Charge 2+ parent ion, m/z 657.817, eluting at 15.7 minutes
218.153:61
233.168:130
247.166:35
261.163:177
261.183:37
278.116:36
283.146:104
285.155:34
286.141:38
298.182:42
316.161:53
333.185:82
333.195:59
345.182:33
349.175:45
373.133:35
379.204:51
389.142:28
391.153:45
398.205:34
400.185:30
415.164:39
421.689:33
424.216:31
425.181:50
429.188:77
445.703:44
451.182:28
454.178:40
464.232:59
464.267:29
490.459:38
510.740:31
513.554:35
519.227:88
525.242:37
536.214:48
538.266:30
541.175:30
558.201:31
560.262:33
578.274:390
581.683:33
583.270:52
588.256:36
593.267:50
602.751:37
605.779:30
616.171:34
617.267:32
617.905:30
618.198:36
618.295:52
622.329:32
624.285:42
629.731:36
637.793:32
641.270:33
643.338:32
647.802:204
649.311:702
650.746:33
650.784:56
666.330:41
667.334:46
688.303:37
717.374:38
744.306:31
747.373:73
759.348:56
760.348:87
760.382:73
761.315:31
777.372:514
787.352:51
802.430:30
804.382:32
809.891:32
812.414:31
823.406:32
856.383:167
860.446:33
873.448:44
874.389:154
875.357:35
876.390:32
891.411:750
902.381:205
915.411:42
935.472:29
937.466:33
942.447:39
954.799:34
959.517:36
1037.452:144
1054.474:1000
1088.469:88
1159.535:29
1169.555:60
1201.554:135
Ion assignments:
333.185  y3
464.232  y4
578.274  y5
649.311  y6
777.372  y7
891.411  y8
1054.474  y9
1201.554  y10
261.163  b2
424.216  b3
538.266  b4
666.330  b5
316.161  y3-NH3
560.262  y5-H2O
759.348  y7-H2O
760.348  y7-NH3
874.389  y8-NH3
1037.452  y9-NH3
519.227  y9-NH3++
233.168  a2
278.116  YN internal
425.181  FYN internal
Assignment: IFYNQANMSAR 99%
Modified residues: none
Theoretical neutral mass: 1313.6187 Da
Intensity explained: 57%
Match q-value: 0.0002

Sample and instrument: enzyme=trypsin. The instrument in this experiment was timsTOF Pro.